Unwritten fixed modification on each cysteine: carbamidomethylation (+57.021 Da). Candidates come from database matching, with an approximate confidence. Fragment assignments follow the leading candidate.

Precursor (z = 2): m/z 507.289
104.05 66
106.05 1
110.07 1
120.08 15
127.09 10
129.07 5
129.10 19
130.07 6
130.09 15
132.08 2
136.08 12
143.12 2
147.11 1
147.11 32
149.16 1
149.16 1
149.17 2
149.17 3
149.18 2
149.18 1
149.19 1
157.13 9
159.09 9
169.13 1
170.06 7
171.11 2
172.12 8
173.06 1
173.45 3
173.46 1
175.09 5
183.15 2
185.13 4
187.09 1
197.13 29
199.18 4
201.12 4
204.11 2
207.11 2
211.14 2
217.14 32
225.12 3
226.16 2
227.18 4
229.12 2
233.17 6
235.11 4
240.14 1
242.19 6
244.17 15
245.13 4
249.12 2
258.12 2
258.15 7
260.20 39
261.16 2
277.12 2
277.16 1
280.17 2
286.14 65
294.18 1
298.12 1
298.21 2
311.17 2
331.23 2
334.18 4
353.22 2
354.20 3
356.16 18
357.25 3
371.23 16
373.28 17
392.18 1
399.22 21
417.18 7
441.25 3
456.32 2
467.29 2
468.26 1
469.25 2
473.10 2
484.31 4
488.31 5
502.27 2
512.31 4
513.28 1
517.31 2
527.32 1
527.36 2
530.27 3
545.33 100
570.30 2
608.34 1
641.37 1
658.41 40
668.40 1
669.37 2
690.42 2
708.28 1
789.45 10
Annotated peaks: 147.11 = y1; 260.20 = y2; 373.28 = y3; 488.31 = y4; 545.33 = y5; 658.41 = y6; 789.45 = y7; 225.12 = b2; 356.16 = b3; 469.25 = b4; 129.10 = y1-H2O; 130.09 = y1-NH3; 242.19 = y2-H2O; 527.32 = y5-H2O; 207.11 = b2-H2O; 197.13 = a2; 441.25 = a4; 143.12 = internal-IG-CO; 171.11 = internal-IG; 173.06 = internal-GD; 199.18 = internal-IL-CO; 201.12 = internal-DI-CO; 217.14 = internal-IM-CO; 227.18 = internal-IL; 229.12 = internal-DI; 245.13 = internal-IM; 286.14 = internal-IGD; 399.22 = internal-IGDI; 417.18 = internal-MIGD; 104.05 = imm(M)
Assignment: [Gln->pyro-Glu]-QIMIGDILK
Probability: 99%
Modified residues: cyclisation to pyroglutamate on the N-terminus
Formula: C46H80N10O13S
Bonds covered: 7 of 8
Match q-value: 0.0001
From protein: Lysine--tRNA ligase (lysS, Q8RG52)
Residues: 39-47
Protein's organism: Fusobacterium nucleatum
Measured neutral mass: 1012.563 Da
Residues whose order the peaks leave open: Q1-I2

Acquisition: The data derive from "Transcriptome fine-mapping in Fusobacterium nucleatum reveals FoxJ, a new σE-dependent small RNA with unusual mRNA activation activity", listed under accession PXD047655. The analysed material came from Fusobacterium nucleatum subsp. nucleatum ATCC 23726. Peptides were generated by digestion with trypsin. Instrument: Orbitrap Fusion; fragmentation: HCD.